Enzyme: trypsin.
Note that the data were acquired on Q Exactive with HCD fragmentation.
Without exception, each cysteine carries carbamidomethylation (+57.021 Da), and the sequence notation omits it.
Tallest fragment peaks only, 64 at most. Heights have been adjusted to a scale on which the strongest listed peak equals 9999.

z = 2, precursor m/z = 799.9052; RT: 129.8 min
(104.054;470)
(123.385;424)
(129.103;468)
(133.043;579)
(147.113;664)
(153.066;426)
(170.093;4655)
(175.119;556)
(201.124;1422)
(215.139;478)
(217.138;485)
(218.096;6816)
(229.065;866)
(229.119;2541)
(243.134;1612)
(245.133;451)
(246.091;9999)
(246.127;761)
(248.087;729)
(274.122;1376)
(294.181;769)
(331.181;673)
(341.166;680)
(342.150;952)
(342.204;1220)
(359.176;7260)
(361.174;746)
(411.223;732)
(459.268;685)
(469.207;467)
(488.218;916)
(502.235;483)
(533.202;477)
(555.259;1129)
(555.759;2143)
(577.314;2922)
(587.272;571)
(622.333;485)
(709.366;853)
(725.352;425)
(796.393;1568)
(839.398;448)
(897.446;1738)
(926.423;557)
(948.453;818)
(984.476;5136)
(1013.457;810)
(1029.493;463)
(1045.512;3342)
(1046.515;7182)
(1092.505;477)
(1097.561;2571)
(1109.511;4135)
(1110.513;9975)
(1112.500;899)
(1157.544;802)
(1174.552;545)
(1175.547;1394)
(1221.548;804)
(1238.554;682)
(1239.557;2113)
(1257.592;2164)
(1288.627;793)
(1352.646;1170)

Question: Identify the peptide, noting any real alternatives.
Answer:
1. DLLCLSTSSYGQVR (90%)

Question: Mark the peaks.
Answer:
y1+ +R: 175.119
y4+ +GQV: 459.268
y5+ +Y: 622.333
y6+ +S: 709.366
y7+ +S: 796.393
y8+ +T: 897.446
y9+ +S: 984.476
y10+ +L: 1097.561
y11+ +C: 1257.592
b2+ +DL: 229.119
b3+ +L: 342.204
b4+ +C: 502.235
a2+: 201.124
immonium C(cam): 133.043

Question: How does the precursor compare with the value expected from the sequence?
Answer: The computed m/z is 799.8958; the error is therefore +11.8 ppm.